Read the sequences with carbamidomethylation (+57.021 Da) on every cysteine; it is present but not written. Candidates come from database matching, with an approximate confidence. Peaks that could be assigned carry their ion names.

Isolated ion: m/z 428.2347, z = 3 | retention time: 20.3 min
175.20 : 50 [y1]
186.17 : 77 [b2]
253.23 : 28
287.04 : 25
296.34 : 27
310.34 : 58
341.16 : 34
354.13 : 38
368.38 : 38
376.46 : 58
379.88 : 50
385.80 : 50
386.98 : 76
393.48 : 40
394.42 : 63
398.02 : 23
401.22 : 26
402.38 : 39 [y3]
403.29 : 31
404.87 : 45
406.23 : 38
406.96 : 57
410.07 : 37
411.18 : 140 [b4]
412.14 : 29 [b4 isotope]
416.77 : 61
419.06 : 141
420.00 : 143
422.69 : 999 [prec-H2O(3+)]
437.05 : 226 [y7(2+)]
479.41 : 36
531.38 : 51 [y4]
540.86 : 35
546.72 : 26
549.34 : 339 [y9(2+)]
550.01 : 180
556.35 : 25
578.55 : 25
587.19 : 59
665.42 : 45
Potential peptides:
1. GKPQPPFEQVR | 98%
Formula: C58H91N17O16
Share of listed intensity explained: 55%
Bond coverage: 5 of 10
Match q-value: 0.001
Neutral mass: 1281.682 Da

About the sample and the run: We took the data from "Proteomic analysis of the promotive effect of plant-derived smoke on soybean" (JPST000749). Experimental condition: organism: Glycine max (soybean). Proteins were digested with trypsin. The instrument used was LTQ Orbitrap. Fragment masses are of low resolution, good to about 0.5 m/z.